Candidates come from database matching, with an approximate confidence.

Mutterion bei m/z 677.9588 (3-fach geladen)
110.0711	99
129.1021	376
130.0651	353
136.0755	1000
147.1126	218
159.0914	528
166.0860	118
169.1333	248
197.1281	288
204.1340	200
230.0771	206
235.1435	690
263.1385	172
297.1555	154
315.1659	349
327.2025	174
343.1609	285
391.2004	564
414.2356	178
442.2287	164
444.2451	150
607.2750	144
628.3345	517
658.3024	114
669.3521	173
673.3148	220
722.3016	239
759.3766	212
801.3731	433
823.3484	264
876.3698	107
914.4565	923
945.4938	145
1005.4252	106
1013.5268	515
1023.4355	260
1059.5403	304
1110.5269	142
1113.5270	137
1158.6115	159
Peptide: YVETHYTEWTDTDPM[Oxidation]K
Posterior probability: 90%
PTMs: oxidation on M15 | Precursor error: -1.1 ppm | Share of listed intensity explained: 43% | Backbone bonds with an ion: 7 of 15 | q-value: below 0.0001
Ions assigned:
ion	m/z
imm. H	110.0711
y1-H2O	129.1021
imm. Y	136.0755
y1	147.1126
imm. W	159.0914
a2	235.1435
b2	263.1385
y3-CH4SO	327.2025
y3	391.2004
y5	607.2750
y6-CH4SO	658.3024
y6	722.3016
y7	823.3484
y14-H2O²⁺	876.3698
b8-H2O	1005.4252
b8	1023.4355
Further peaks fit a co-eluting peptide: GDGLVLQDNPAEK, charge 2, m/z 678.34; its peaks: b3 230.0771, b4 343.1609, b5 442.2287, y4 444.2451, y6 673.3148, y7 801.3731, y8 914.4565, y9 1013.5268

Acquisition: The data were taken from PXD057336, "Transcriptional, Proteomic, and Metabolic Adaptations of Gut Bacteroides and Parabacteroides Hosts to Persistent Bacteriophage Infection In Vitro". Enzymatic digestion was performed using trypsin. How were the spectra acquired? On Orbitrap Exploris 480, using HCD.